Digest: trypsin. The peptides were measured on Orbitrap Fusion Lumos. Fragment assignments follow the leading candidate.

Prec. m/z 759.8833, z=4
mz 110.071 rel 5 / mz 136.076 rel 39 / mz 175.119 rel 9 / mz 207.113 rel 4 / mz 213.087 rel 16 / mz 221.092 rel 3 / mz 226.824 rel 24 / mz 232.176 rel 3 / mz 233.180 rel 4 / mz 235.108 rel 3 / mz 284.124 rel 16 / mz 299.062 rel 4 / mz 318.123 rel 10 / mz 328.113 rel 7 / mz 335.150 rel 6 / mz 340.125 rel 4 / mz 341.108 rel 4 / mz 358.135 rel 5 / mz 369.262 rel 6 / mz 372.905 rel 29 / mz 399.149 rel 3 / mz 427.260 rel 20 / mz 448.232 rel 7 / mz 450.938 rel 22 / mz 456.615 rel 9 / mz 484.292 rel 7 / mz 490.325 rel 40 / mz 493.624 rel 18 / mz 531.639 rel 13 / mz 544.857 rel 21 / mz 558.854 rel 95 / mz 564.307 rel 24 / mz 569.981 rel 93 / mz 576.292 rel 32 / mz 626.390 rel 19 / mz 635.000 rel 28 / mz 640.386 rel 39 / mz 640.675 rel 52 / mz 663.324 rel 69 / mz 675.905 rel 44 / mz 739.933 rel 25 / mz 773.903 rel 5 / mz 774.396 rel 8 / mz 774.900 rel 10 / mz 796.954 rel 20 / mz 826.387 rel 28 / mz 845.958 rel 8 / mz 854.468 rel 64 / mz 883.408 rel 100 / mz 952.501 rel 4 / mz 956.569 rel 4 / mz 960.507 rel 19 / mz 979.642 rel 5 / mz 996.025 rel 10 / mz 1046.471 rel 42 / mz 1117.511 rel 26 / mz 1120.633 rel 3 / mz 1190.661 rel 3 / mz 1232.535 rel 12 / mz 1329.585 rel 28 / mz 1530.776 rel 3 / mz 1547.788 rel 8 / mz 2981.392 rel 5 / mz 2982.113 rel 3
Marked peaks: 175.12 (y1) | 335.15 (y2) | 448.23 (y3) | 576.29 (y5) | 663.32 (y6) | 826.39 (y7) | 883.41 (y8) | 1046.47 (y9) | 1117.51 (y10) | 1232.54 (y11) | 1329.59 (y12) | 369.26 (b1(2+)) | 979.64 (b3) | 490.33 (b3(2+)) | 558.85 (b4(2+)) | 372.91 (b4(3+)) | 640.39 (b5(2+)) | 427.26 (b5(3+)) | 675.91 (b6(2+)) | 450.94 (b6(3+)) | 739.93 (b7(2+)) | 493.62 (b7(3+)) | 796.95 (b8(2+)) | 531.64 (b8(3+)) | 854.47 (b9(2+)) | 569.98 (b9(3+)) | 960.51 (b11(2+)) | 640.68 (b11(3+)) | 996.03 (b12(2+)) | 318.12 (y2-17) | 845.96 (b9-17(2+)) | 207.11 (internal YA-28) | 213.09 (internal DP) | 221.09 (internal YG) | 235.11 (internal YA) | 284.12 (internal PDA) | 328.11 (internal DPD) | 358.14 (internal QND) | 399.15 (internal DPDA) | 110.07 (H immonium) | 136.08 (Y immonium)
Peptide matches: {"(tmtpro)-K(tmtpro)LEHYAQNDPDAYGYSGALC(cam)R": "99%"}
Precursor mass error: -0.5 ppm; Matched intensity: 84%; Bond coverage: 18 of 20; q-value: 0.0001; Order not fixed by the main ion series: L2-E3, G17-A18